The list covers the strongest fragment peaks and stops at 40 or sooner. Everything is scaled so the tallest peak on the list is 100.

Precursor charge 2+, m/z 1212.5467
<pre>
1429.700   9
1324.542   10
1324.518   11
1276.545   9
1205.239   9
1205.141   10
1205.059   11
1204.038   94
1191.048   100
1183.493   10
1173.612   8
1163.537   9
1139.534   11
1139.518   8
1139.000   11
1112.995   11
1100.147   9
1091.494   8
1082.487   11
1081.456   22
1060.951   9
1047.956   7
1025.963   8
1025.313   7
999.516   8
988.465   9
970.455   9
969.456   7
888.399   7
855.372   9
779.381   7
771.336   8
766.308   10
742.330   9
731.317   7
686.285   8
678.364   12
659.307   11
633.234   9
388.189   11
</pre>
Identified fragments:
mz,ion
1204.038,parent-NH3^2
1081.456,y9
1082.487,b19^2
1324.542,y11
742.330,b7-H2O
970.455,b9-NH3
888.399,b8
1047.956,y18^2
969.456,b9-H2O
Proposed sequence: TVETR[Deamidated]DGQVINETSQHHDDLE (prob. 35%)
Precursor neutral mass: 2423.079 Da

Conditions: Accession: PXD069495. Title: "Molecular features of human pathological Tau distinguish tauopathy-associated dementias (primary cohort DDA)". Sample: Homo sapiens. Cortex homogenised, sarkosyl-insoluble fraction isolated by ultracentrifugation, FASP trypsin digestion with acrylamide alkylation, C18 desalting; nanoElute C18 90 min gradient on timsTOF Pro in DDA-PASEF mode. Conditions of this sample: material: cerebral cortex; clinical group: Alzheimer disease; extract: sarkosyl-insoluble fraction. Protease used: trypsin. What were the spectra measured on? timsTOF Pro.